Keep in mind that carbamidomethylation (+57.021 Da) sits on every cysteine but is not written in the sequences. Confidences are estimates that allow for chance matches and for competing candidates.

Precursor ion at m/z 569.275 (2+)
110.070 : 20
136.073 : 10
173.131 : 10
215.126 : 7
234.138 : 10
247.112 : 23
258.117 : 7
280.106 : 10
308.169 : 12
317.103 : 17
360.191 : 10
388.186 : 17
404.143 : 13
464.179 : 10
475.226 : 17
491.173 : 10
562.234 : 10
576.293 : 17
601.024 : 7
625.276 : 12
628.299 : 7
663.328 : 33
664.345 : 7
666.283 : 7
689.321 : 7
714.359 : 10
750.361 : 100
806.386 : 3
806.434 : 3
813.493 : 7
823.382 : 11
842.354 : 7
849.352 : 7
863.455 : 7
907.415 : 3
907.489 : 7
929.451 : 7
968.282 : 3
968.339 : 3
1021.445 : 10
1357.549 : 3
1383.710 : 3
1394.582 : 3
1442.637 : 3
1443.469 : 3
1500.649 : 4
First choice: [Gln->pyro-Glu]-QYISSSDNLK
Match probability: 90%
Competing matches: -
Mods: cyclisation to pyroglutamate on the N-terminus
Chemical formula: C49H76N12O19
Theoretical neutral mass: 1136.5350 Da
Share of listed intensity explained: 48%
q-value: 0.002
Neutral mass: 1136.535 Da
Assigned peaks: 136.07 -> Y immonium, 247.11 -> a(2), 360.19 -> a(3), 388.19 -> b(3), 404.14 -> int(SSDN), 475.23 -> b(4), 576.29 -> y(5), 663.33 -> y(6), 750.36 -> y(7), 863.46 -> y(8)

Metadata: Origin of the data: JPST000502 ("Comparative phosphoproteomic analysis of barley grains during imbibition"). The study asks how after-ripening, which reduces grain dormancy, changes phosphosignaling in barley embryos during water imbibition. Freshly harvested and after-ripened half-grains were imbibed for 0, 1, 3 and 10 h, and the phosphoproteomes of the dissected embryos were compared. The sample was digested using trypsin. Mass spectrometer used: TripleTOF 5600.